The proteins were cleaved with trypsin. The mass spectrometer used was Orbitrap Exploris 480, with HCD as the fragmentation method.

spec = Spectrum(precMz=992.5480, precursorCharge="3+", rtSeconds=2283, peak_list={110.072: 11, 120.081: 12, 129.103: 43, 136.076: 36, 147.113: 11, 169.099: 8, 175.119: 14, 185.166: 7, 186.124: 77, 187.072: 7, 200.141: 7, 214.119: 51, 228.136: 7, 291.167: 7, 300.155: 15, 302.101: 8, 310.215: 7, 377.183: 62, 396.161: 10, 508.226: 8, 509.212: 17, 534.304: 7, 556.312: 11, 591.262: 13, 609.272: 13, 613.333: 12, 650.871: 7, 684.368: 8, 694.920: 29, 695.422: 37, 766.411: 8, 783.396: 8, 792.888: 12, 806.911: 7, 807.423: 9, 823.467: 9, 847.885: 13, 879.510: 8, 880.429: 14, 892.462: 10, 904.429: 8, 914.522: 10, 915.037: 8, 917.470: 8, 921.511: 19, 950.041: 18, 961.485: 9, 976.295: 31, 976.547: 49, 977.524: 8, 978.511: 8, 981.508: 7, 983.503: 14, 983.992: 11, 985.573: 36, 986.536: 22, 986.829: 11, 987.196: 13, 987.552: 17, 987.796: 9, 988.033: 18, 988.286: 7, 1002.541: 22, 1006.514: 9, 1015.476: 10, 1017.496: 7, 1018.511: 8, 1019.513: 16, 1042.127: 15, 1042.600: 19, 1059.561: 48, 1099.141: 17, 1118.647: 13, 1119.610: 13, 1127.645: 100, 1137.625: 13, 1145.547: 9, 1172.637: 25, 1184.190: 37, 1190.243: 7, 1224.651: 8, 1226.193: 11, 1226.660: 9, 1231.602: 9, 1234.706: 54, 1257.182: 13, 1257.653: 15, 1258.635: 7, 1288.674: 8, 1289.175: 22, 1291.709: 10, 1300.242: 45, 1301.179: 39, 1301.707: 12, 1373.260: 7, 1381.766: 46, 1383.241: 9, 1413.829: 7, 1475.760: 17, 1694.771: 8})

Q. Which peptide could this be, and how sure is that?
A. NVYMTLGNLAAATNKIKLGPGVTNPYVR (prob. 0.99)

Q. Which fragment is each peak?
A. imm. Y (136.08); y1 (175.12); a2 (186.12); int. NL-CO (200.14); b2 (214.12); int. NL (228.14); b3 (377.18); int. YMT (396.16); b4 (508.23); y4 (534.30); b5-H2O (591.26); b5 (609.27); y12^2 (650.87); y17^2 (914.52); y26^3 (921.51); y18^2 (950.04); y19-H2O^2 (976.55); a9 (978.51); y19^2 (985.57); precursor-H2O^3 (986.54); b19^2 (987.55); y9 (1002.54); b9 (1006.51); y10 (1059.56); y21^2 (1099.14); y22-H2O^2 (1118.65); y22^2 (1127.65); y11 (1172.64); y23^2 (1184.19); y24-NH3^2 (1226.19); y24^2 (1234.71); y25-NH3^2 (1291.71); y25^2 (1300.24); y26-NH3^2 (1373.26); y26^2 (1381.77); y13 (1413.83)
Another precursor seems to contribute: GEIVGKDEPMVFTKEYNVLKENDALETMYSEIGSK (4+, m/z 991.74): y1 (147.11); b2 (187.07); y3 (291.17); b3 (300.16); y7 (783.40); y9 (1015.48)